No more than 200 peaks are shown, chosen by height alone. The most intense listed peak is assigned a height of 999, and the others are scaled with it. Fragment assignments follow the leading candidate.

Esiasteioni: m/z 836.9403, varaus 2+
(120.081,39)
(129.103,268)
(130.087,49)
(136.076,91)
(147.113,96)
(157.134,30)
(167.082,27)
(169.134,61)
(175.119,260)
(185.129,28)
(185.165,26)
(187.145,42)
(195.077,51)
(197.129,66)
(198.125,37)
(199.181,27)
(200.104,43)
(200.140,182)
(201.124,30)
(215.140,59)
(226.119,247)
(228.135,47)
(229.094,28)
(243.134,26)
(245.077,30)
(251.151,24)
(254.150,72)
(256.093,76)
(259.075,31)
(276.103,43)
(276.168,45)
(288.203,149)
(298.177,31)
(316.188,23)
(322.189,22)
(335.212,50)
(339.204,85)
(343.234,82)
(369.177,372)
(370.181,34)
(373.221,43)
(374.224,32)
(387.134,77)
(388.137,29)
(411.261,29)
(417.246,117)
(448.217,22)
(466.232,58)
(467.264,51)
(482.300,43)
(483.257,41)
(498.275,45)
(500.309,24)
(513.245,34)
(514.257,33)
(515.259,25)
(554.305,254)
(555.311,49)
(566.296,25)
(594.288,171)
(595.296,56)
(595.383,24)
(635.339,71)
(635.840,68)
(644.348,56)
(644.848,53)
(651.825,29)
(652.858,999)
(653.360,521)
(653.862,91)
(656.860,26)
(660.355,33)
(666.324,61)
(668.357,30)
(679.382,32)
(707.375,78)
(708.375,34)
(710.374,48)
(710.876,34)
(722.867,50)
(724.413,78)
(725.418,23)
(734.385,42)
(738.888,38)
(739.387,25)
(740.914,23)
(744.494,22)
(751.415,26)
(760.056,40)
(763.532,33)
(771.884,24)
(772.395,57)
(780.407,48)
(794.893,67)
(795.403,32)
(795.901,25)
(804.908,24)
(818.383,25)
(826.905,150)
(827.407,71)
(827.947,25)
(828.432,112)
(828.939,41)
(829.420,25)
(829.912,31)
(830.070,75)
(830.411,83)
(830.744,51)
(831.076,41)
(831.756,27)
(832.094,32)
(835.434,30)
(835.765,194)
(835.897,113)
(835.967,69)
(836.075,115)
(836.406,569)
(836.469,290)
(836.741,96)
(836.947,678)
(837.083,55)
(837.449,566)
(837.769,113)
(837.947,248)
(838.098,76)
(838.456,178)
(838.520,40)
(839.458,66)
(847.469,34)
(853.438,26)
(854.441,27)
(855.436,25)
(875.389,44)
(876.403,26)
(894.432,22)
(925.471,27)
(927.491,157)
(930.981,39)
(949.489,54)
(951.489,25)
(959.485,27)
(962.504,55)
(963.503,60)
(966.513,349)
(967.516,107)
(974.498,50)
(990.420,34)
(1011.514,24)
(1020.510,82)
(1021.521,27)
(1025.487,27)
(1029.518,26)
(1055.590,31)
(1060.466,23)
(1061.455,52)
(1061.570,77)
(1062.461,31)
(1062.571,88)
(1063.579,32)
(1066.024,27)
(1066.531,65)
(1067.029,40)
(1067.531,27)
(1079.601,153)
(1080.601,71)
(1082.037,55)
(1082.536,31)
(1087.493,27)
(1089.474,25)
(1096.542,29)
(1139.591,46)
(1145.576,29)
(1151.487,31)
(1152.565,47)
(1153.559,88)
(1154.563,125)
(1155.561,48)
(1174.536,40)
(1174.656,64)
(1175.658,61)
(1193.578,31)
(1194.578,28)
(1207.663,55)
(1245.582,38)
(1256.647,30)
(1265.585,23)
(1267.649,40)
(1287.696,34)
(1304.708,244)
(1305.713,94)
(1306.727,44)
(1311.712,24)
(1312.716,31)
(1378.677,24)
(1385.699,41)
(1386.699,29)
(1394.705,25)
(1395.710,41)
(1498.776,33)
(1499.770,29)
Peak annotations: a2 = 169.134, y1 = 175.119, b2 = 197.129, PQ-CO internal = 198.125, EI-CO internal = 215.140, PQ internal = 226.119, EI internal = 243.134, b3 = 254.150, y2 = 288.203, PQI internal = 339.204, b4 = 369.177, b4 isotope = 370.181, y3 = 417.246, b5-H2O = 448.217, b5 = 466.232, PQIQ internal = 467.264, y4 = 554.305, y4 isotope = 555.311, a6 = 566.296, b6 = 594.288, b6 isotope = 595.296, y11-NH3²⁺ = 644.348, y11-NH3²⁺ isotope = 644.848, y11²⁺ = 652.858, y11²⁺ isotope = 653.360, y11²⁺ 2nd isotope = 653.862, a7 = 679.382, b7 = 707.375, b7 isotope = 708.375, y12²⁺ = 710.374, y12²⁺ isotope = 710.876, y6 = 724.413, y6 isotope = 725.418, y13²⁺ = 738.888, y13²⁺ isotope = 739.387, p-H2O²⁺ = 827.947, p-NH3²⁺ = 828.432, p-NH3²⁺ isotope = 828.939, p²⁺ = 836.947, p²⁺ isotope = 837.449, p²⁺ 2nd isotope = 837.947, p²⁺ 3rd isotope = 838.456, b9 = 949.489, y8 = 966.513, y8 isotope = 967.516, b10 = 1020.510, b10 isotope = 1021.521, y9-H2O = 1061.570, y9-NH3 = 1062.571, y9-NH3 isotope = 1063.579, y9 = 1079.601, y9 isotope = 1080.601, y10 = 1207.663, b12 = 1256.647, y11-NH3 = 1287.696, y11 = 1304.708, y11 isotope = 1305.713, y11 2nd isotope = 1306.727, b13 = 1385.699, b13 isotope = 1386.699, b14 = 1498.776, b14 isotope = 1499.770
Top candidate: [Delta:H(2)C(2)]-LGGDPQIQNAVHEIR
Certainty: 0.85
Lower-ranked matches: other (prob. 0.15)
Modified residues: an acetaldehyde adduct on the N-terminus | Monoisotopic mass: 1671.8693 Da | Mass error: -1.9 ppm | Bond coverage: 12 of 14 | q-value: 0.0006 | Precursor neutral mass: 1671.866 Da

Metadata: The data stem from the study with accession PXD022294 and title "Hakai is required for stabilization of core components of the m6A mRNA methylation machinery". The material is from Drosophila melanogaster. Conditions of this sample: strain: S2R+; material: cells; genotype: control knockdown (lacZ dsRNA). Proteins were cut into peptides with trypsin. These are HCD spectra acquired on Q Exactive Plus.